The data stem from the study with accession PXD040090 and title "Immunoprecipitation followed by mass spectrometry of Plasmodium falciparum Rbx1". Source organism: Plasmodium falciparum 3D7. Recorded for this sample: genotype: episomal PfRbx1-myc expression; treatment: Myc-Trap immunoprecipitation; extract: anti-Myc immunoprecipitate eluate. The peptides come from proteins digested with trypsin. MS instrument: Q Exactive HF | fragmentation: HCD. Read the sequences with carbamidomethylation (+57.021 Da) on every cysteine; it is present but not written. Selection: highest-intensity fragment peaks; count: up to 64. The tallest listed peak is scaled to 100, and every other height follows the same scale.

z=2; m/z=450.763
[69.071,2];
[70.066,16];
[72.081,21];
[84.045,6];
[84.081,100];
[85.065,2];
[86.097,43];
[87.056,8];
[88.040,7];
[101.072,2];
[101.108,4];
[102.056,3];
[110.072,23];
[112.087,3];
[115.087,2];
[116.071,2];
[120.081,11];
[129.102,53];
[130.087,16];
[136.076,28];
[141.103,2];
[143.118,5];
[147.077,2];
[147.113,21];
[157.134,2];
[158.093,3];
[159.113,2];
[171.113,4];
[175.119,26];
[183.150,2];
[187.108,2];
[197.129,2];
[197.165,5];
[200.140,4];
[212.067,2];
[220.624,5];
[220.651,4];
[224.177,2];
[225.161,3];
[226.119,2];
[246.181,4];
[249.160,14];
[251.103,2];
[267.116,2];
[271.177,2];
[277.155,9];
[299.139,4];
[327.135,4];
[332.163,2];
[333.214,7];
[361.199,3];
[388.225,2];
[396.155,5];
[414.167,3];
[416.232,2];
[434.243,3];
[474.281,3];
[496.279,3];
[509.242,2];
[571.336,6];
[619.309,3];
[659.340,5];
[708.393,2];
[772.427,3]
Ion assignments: 147.113 y1+ +K | 246.181 y2+ +V | 333.214 y3+ +S | 496.279 y4+ +Y | 659.340 y5+ +Y | 772.427 y6+ +L | 129.102 y1-H2O+ | 130.087 y1-NH3+ | 224.177 b2-H2O+ | 225.161 b2-NH3+ | 388.225 b3-NH3+ | 101.108 a1+ | 396.155 internal-YYS-H2O | 414.167 internal-YYS | 72.081 imm V | 84.081 imm K-NH3 | 86.097 imm L/I | 136.076 imm Y
Top hit: KLYYSVK
Confidence: 0.99
Modified residues: none
Backbone bonds with an ion: 6 of 6
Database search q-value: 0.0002
Source protein: Acyl-CoA synthetase (PF3D7_0619500, C6KT35)
Taxon: Plasmodium falciparum
Stretches of unproven order: none